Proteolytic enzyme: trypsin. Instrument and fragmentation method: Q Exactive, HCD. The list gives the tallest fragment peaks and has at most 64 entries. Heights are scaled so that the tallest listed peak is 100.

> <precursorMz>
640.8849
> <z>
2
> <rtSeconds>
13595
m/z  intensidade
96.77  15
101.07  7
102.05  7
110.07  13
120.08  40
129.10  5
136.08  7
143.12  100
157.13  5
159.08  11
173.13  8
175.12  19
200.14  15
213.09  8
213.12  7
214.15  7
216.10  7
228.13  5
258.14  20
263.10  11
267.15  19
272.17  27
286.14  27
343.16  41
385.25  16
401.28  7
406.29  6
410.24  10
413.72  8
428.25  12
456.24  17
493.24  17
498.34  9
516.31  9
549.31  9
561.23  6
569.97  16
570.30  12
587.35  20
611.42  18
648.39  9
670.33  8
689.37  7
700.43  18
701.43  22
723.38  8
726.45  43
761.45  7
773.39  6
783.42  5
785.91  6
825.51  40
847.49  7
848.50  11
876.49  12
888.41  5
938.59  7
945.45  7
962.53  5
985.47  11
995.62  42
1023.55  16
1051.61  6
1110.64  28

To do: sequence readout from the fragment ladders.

Neutral mass 1279.755 Da (precursor m/z 640.8849, 2+).

y ladder, starting at 19.018 for water plus a proton, read from the C-terminus:
y1 175.12: +156.10 = R
y2 272.17: +97.05 = P
y3 385.25: +113.08 = L/I
y4 498.34: +113.09 = L/I
y5 611.42: +113.08 = L/I
y6 726.45: +115.03 = D
y7 825.51: +99.06 = V
y9 995.62: +170.11 = possibly A + V, or G + L/I (order not shown)
y10 1110.64: +115.02 = D
Mass difference, last y ion to MH+: 170.12 = L/I with the terminal +57.02

The b-ion series, read from the N-terminus, with a start of 1.007 (one proton):
b2 286.14: +285.13 = possibly E + R, or V + W (order not shown)
b3 343.16: +57.02 = G
b4 456.24: +113.08 = L/I
b6 670.33: +214.09 = possibly D + V (order not shown)
b7 783.42: +113.09 = L/I

This spectrum was matched to [Carbamidomethyl]-LDGLVDLIIPR, which has a computed mass of 1279.750 Da. The ladders do not distinguish L from I.

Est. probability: 90%
Matched peaks: 175.12 (y1) | 272.17 (y2) | 385.25 (y3) | 498.34 (y4) | 611.42 (y5) | 726.45 (y6) | 825.51 (y7) | 995.62 (y9) | 1110.64 (y10) | 286.14 (b2) | 343.16 (b3) | 456.24 (b4) | 670.33 (b6) | 783.42 (b7) | 143.12 (a1) | 258.14 (a2) | 428.25 (a4)